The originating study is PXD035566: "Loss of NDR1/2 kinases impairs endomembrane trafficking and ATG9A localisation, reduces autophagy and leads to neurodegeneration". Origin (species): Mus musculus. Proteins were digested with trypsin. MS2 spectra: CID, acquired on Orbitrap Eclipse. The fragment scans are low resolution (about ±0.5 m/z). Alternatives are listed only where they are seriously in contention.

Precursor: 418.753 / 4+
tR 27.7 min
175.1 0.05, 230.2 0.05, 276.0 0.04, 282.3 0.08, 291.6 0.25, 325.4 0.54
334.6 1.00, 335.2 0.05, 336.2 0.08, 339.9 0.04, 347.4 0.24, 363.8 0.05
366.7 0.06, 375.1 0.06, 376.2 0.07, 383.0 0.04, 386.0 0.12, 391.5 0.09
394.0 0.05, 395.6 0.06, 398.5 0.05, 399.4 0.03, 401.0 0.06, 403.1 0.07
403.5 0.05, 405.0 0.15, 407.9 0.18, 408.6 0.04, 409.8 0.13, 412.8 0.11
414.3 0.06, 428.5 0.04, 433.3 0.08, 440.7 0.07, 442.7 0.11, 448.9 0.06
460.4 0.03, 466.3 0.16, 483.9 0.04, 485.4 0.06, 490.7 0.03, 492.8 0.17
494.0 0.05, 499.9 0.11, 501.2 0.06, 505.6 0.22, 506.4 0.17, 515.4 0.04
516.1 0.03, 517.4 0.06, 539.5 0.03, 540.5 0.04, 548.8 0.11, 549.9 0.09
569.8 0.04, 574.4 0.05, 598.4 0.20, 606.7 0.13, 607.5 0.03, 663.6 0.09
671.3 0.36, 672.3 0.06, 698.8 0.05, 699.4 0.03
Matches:
- [+229.1629]-RK[+229.1629]EEPGGLATR 99%
Modified residues: a TMT 6/10/11-plex tag on the N-terminus and a TMT 6/10/11-plex tag on K2 | Chemical formula: C66[13C]8H128N20[15N]2O21 | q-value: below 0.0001 | Protein match: RasGAP-activating-like protein 1 (Rasal1, Q9Z268) | Protein positions: 575-585 | Protein's organism: Mus musculus | Precursor neutral mass: 1670.983 Da
Peak labels:
y7: 671.3
b9+++: 466.3
b7+++: 405.0
b7++: 606.7
b1 or b6+++: 386.0
b8+++: 442.7
b8++: 663.6
y7++: 336.2
y5: 517.4
y7 iso1: 672.3
y6: 574.4
y1: 175.1
y2: 276.0